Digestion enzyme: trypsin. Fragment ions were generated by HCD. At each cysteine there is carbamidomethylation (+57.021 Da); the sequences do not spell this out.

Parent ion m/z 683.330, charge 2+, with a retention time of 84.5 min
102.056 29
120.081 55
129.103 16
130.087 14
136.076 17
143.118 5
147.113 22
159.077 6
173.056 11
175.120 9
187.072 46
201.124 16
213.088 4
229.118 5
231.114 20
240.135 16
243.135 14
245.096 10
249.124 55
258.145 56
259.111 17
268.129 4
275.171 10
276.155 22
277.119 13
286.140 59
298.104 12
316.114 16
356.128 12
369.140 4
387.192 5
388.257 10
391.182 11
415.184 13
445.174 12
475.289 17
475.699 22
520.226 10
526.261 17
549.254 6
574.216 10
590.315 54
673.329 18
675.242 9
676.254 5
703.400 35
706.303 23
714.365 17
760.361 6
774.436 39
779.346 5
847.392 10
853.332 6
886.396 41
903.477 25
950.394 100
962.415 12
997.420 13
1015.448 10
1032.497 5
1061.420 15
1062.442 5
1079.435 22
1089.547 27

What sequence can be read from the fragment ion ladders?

The precursor at m/z 683.330 with charge 2+ has a neutral mass of 1364.645 Da.

Start at 19.018 (water plus a proton) and follow the y series from the C-terminus:
y1 147.113: +128.095 = K
y2 275.171: +128.058 = Q
y3 388.257: +113.086 = L/I
y4 475.289: +87.032 = S
y5 590.315: +115.026 = possibly D
y6 703.400: +113.085 = L/I
y7 774.436: +71.036 = A
y8 903.477: +129.041 = E
y 1089.547: +186.070 = possibly W, or A + D, or E + G (order not shown)
MH+ minus the last y ion: 276.11 = possibly E + F (order not shown)

Sequence with mass gaps: [gap 276.11][gap 186.070]EAL[gap 115.026]SLQK. Mass does not tell L from I, so L stands for either.

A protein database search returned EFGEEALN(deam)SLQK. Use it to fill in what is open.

276.11 = EF (calculated 276.111)
186.070 = GE (calculated 186.064)
115.026 = N(deam) (calculated 115.027)
Calculated mass 1364.646 Da; observed 1364.645 Da.

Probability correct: 99%
Ion assignments:
| m/z | ion |
|---|---|
| 102.056 | a1 |
| 120.081 | imm. F |
| 129.103 | y1-H2O |
| 130.087 | y1-NH3 |
| 147.113 | y1 |
| 159.077 | int(GE-CO) |
| 187.072 | int(GE) |
| 201.124 | int(SL) |
| 229.118 | int(LN(deam)) |
| 249.124 | a2 |
| 258.145 | y2-NH3 |
| 259.111 | b2-H2O |
| 275.171 | y2 |
| 277.119 | b2 |
| 298.104 | int(GEE-H2O) |
| 316.114 | int(GEE) |
| 388.257 | y3 |
| 445.174 | b4-H2O |
| 475.289 | y4 |
| 574.216 | b5-H2O |
| 590.315 | y5 |
| 703.400 | y6 |
| 774.436 | y7 |
| 903.477 | y8 |
| 1089.547 | y10 |
Probable second peptide in the scan: DGIEPM(ox)WEDEK, charge 2, m/z 682.79; its peaks: b2 173.056, y2 276.155, b3 286.140, y3 391.182, b4 415.184, y4 520.226, y5 706.303, y7 950.394, y8 1079.435